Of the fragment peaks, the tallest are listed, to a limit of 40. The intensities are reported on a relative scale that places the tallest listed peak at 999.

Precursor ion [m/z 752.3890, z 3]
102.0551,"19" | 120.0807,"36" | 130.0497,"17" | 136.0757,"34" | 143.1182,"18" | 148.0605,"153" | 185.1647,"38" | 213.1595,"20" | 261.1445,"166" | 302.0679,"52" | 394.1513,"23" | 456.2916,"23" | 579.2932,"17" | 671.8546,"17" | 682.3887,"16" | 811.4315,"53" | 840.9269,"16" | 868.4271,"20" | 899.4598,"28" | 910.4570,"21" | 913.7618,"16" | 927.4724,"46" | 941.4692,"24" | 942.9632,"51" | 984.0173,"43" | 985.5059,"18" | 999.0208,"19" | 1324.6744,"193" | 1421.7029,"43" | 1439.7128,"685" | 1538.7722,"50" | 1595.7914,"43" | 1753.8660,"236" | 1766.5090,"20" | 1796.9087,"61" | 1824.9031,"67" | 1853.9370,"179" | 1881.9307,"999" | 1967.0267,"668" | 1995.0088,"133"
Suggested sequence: IVSRPEELREDDVGTGAGLLE (almost certain, 99%)
Chemical formula: C95H159N27O36
Precursor mass error: +0.5 ppm
Share of listed intensity explained: 89%
Backbone bonds with an ion: 13 of 20
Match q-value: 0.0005
Protein match: T-complex protein 1 subunit gamma (Cct3, P80318)
Position in protein: 331-351
Species: Mus musculus
Precursor neutral mass: 2254.145 Da
Ion assignments:
y1 148.0605
y2 261.1445
b2 213.1595
b4 456.2916
b6 682.3887
b7 811.4315
b11 1324.6744
b12 1439.7128
b13 1538.7722
b14 1595.7914
b16 1753.8660
b17 1824.9031
b18 1881.9307
b18(2+) 941.4692
b19 1995.0088
y1-H2O 130.0497
b12-H2O 1421.7029
b16-H2O(2+) 868.4271
a2 185.1647
a17 1796.9087
a18 1853.9370
a19 1967.0267
imm. E 102.0551

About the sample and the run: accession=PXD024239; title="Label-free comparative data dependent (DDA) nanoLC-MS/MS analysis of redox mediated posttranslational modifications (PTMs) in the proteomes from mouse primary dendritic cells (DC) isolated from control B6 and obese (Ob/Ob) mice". Sample species: Mus musculus. Protease: trypsin. The data come from Q Exactive HF.